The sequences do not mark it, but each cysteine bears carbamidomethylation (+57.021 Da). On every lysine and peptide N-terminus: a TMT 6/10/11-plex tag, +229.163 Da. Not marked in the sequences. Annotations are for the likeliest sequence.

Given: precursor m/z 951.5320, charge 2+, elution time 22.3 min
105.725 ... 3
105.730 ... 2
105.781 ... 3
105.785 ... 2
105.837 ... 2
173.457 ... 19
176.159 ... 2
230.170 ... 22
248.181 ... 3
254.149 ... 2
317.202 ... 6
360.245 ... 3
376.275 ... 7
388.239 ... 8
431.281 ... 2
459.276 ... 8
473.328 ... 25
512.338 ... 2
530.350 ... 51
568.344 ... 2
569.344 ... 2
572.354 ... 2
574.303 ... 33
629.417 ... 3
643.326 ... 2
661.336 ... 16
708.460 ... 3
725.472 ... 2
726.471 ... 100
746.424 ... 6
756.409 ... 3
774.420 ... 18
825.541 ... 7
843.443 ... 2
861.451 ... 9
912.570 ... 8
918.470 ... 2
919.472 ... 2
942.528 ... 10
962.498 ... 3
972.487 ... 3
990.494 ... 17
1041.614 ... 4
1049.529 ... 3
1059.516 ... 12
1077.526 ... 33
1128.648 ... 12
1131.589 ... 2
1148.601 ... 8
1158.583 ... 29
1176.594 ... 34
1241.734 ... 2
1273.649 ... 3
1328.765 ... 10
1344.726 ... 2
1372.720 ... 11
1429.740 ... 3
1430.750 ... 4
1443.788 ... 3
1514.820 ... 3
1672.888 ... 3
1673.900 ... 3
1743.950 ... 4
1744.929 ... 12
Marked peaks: y1 +K 376.275, y2 +P 473.328, y3 +G 530.350, y4 +V 629.417, y5 +P 726.471, y6 +V 825.541, y7 +S 912.570, y8 +E 1041.614, y9 +S 1128.648, y10 +I 1241.734, y11 +S 1328.765, y12 +D 1443.788, y13 +A 1514.820, b1 +S 317.202, b2 +A 388.239, b3 +A 459.276, b4 +D 574.303, b5 +S 661.336, b6 +I 774.420, b7 +S 861.451, b8 +E 990.494, b9 +S 1077.526, b10 +V 1176.594, b11 +P 1273.649, b12 +V 1372.720, b13 +G 1429.740, y3-18 512.338, b5-18 643.326, b6-18 756.409, b7-18 843.443, b8-18 972.487, b9-18 1059.516, b10-18 1158.583, a2 360.245, a3 431.281, a6 746.424, a8 962.498, a9 1049.529, a10 1148.601, a12 1344.726, p-18(2+) 942.528, internal-PVG 254.149, tag ion 230.170, b13+i 1430.750
Ranking:
- SAADSISESVPVGPK [99%]
Modifications: only the fixed ones
Mass error: -0.9 ppm
Explained intensity: 88%
Backbone bonds with an ion: 14 of 14
Protein match: Ubiquitin carboxyl-terminal hydrolase 5 (USP5, P45974)
Position in protein: 779-793
Protein's organism: Homo sapiens
Order not shown by the fragments: none

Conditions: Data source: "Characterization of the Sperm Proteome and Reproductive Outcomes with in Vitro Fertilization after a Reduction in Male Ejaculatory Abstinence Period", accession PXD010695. The analysed material came from Homo sapiens. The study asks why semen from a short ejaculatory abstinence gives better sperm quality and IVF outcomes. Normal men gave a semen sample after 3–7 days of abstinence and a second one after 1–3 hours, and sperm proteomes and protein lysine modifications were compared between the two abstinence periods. Conditions of this sample: material: sperm from semen; clinical group: normal. Proteins were cut into peptides with trypsin. Fragmentation was carried out by HCD, with Orbitrap Fusion as the instrument.